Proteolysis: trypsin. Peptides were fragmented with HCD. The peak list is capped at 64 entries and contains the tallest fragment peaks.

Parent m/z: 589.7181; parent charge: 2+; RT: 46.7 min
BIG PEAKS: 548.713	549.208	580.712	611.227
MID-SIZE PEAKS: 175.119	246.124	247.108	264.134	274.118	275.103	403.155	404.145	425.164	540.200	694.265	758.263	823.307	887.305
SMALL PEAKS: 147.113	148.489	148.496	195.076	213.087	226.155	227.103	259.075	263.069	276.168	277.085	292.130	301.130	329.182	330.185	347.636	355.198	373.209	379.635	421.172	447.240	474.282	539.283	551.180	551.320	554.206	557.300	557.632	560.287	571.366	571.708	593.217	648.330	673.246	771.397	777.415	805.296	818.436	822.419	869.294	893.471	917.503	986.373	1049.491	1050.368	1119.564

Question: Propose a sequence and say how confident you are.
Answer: QYEM[Oxidation]GEC[Methylthio]TR
Reliability: confident

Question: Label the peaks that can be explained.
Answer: 175.119 [y1], 259.075 [internal EM[Oxidation]-H2O], 264.134 [a2], 274.118 [b2-H2O], 275.103 [b2-NH3], 276.168 [y2], 277.085 [internal EM[Oxidation]], 292.130 [b2], 347.636 [y6-CH4SO++], 379.635 [y6++], 404.145 [b3-NH3], 421.172 [b3], 425.164 [y3], 551.180 [b4-NH3], 554.206 [y4], 580.712 [precursor-H2O++], 593.217 [y5-H2O], 611.227 [y5], 694.265 [y6-CH4SO], 758.263 [y6], 823.307 [y7-CH4SO], 869.294 [y7-H2O], 887.305 [y7], 986.373 [y8-CH4SO], 1050.368 [y8]

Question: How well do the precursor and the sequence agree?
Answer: Compared with the calculated m/z (589.7174), the error amounts to +1.2 ppm.

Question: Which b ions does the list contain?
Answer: b2 and b3.

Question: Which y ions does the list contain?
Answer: y1, y2, y3, y4, y5, y6, y7 and y8.

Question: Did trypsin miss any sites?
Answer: None.